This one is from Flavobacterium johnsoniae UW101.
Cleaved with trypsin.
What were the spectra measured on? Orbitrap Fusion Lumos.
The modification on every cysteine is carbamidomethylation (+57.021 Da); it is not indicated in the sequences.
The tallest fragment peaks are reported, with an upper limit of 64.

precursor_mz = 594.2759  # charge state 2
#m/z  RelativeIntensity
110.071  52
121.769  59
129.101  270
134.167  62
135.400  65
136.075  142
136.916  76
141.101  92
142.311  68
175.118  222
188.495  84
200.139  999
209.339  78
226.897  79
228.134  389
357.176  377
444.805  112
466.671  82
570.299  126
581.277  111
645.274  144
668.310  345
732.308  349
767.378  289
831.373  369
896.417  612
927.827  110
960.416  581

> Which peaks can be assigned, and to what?
y1	175.118
y5	645.274
y6	732.308
y7	831.373
y8	960.416
b2	228.134
b3	357.176
y5-CH4SO	581.277
y6-CH4SO	668.310
y7-CH4SO	767.378
y8-CH4SO	896.417
a2	200.139
immonium H	110.071

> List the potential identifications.
NIEVSGEM(+15.99)HR [confident, 99%]

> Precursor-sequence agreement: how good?
Theory gives m/z 594.2773; the error is then -2.4 ppm.

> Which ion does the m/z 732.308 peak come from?
m/z 732.308 represents y6, namely the last 6 residues (SGEMHR), charge 1+.

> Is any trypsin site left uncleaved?
None.